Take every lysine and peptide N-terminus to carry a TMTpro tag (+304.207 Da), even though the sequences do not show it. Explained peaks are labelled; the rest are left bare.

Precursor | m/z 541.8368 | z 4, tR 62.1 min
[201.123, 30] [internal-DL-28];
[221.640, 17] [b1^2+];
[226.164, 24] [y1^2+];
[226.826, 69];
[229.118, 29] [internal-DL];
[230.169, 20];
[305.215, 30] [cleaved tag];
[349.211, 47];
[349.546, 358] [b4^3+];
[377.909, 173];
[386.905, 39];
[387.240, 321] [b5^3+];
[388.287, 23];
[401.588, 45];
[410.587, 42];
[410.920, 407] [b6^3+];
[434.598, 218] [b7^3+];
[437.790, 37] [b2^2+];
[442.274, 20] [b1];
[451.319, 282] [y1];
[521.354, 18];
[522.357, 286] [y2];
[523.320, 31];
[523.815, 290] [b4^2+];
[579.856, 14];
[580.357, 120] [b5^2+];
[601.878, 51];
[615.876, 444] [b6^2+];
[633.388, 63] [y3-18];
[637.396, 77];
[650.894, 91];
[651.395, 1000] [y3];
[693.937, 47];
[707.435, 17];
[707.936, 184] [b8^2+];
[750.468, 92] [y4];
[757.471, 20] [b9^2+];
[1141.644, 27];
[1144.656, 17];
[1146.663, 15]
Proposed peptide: HKGDLAAIVEAK (prob. 0.99)
PTMs: only the fixed ones
Molecular formula: C79[13C]21H169N19[15N]6O26
Calculated monoisotopic mass: 2163.3197 Da
Precursor error: -0.8 ppm
Matched intensity: 83%
Bonds covered: 10 of 11
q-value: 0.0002
Neutral mass: 2163.318 Da

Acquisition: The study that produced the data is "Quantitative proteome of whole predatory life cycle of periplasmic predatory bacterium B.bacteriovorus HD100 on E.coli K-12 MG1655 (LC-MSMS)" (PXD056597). The sample derives from Bdellovibrio bacteriovorus HD100. Sample conditions: strain: HD100 and K-12 MG1655; material: cell pellet; genotype: wild type; medium: Ca/HEPES buffer. The digestion used trypsin. Tandem mass spectra were obtained on Orbitrap Fusion Lumos.